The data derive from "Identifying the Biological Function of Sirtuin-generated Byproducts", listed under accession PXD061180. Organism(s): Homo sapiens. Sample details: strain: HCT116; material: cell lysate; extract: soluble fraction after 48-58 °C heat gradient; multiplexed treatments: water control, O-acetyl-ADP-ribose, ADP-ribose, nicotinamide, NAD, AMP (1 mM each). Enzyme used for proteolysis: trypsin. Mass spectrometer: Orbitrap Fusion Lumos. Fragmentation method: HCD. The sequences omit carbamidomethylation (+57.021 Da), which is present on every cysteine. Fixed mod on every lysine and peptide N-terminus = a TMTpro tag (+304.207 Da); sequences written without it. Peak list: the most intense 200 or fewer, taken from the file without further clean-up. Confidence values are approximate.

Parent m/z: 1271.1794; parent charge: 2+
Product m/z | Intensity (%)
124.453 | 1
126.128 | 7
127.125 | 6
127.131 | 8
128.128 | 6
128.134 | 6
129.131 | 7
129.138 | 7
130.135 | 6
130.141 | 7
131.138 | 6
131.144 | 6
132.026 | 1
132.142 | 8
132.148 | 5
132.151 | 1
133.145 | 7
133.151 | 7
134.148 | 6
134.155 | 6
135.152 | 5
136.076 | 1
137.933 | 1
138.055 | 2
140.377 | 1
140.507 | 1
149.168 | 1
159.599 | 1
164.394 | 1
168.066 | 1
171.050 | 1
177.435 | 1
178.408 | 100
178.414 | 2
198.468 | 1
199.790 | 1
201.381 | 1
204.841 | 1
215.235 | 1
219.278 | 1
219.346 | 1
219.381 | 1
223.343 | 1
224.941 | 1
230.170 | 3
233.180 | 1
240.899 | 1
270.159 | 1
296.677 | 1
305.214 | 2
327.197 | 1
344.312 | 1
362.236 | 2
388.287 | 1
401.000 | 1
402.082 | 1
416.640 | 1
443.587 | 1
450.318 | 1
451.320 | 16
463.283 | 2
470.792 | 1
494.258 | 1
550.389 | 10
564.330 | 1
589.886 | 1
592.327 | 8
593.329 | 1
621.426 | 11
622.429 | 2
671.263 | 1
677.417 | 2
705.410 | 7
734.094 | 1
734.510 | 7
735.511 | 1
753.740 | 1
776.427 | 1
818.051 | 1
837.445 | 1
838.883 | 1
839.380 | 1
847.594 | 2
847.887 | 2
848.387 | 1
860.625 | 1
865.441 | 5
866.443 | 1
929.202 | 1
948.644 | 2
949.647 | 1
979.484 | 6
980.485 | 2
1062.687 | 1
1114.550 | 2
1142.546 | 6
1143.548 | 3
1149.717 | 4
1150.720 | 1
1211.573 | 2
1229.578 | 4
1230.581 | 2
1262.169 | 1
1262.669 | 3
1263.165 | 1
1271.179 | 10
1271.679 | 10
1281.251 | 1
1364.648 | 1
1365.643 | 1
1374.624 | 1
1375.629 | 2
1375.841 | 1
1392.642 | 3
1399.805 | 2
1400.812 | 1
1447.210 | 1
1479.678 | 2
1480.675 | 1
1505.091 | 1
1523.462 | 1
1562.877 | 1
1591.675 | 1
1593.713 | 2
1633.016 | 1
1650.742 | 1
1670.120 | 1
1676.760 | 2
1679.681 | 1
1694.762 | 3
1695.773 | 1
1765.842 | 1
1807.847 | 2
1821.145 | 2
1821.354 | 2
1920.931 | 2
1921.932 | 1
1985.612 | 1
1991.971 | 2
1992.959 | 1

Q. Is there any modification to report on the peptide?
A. No modifications to list.

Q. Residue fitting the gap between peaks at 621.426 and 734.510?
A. Subtraction gives 113.084, which matches the residue mass of leucine or isoleucine (L/I) (113.084).

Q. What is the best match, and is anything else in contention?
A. GTEICNYSYSNTILAVK (near certain)

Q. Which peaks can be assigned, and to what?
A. {"451.32": "y1+", "621.43": "y3+", "1271.18": "precursor++", "1271.68": "precursor++ isotope", "550.39": "y2+", "592.33": "b3+", "127.13": "reporter", "132.14": "reporter", "133.15": "reporter", "130.14": "reporter", "129.13": "reporter", "705.41": "b4+", "126.13": "reporter", "129.14": "reporter", "734.51": "y4+", "133.15": "reporter", "1142.55": "b7+", "979.48": "b6+", "130.14": "reporter", "128.13": "reporter", "134.15": "reporter", "131.14": "reporter", "128.13": "reporter", "134.16": "reporter", "127.13": "reporter", "131.14": "reporter", "132.15": "reporter", "135.15": "reporter", "865.44": "b5+", "1229.58": "b8+", "1149.72": "y8+", "1143.55": "b7+ isotope", "1694.76": "b12+", "1262.67": "precursor-NH3++", "1392.64": "b9+", "1920.93": "b14+", "305.21": "cleaved tag", "1114.55": "a7+", "980.49": "b6+ isotope", "1399.81": "y10+", "362.24": "b1+", "1479.68": "b10+", "463.28": "b2+", "847.59": "y5+", "1230.58": "b8+ isotope", "1807.85": "b13+", "1593.71": "b11+", "1211.57": "b8-H2O+", "677.42": "a4+", "1676.76": "b12-H2O+", "1375.63": "b9-H2O+ isotope", "1991.97": "b15+", "622.43": "y3+ isotope", "948.64": "y6+", "1921.93": "b14+ isotope", "1062.69": "y7+", "1374.62": "b9-H2O+", "1695.77": "b12+ isotope", "1262.17": "precursor-H2O++", "1365.64": "a9+ isotope", "1480.68": "b10+ isotope", "1263.17": "precursor-NH3++ isotope", "1400.81": "y10+ isotope", "1992.96": "b15+ isotope", "132.15": "reporter", "1562.88": "y11+", "593.33": "b3+ isotope", "837.45": "a5+", "1364.65": "a9+", "1150.72": "y8+ isotope", "735.51": "y4+ isotope", "136.08": "imm. Y", "949.65": "y6+ isotope", "866.44": "b5+ isotope", "564.33": "a3+"}

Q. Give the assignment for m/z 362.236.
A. m/z 362.236 is due to b1+, that is, the first residue (G), charge 1+.

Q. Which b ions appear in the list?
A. b1, b2, b3, b4, b5, b6, b7, b8, b9, b10, b11, b12, b13, b14 and b15.

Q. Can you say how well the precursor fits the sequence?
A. The calculated m/z equals 1271.1794; accordingly, the error equals 0.0 ppm.